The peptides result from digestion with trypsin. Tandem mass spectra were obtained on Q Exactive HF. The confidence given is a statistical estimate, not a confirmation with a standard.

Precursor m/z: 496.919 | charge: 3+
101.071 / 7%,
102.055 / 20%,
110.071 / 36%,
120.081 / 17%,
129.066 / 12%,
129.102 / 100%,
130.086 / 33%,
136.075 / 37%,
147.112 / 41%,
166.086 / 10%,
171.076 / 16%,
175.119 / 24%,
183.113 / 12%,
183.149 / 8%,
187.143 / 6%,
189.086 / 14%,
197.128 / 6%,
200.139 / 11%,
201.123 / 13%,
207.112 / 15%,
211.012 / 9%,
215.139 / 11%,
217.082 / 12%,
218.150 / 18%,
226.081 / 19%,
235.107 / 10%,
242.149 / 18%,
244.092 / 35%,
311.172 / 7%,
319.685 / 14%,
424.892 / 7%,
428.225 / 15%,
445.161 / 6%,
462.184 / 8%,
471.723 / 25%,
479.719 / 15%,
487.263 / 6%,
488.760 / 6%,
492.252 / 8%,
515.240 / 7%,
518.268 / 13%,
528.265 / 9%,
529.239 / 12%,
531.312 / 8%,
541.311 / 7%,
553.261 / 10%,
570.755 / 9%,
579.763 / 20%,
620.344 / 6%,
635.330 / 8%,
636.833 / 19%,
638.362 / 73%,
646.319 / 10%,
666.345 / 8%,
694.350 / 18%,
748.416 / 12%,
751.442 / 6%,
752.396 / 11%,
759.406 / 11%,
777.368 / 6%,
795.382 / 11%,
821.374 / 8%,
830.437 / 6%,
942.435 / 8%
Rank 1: no peptide assigned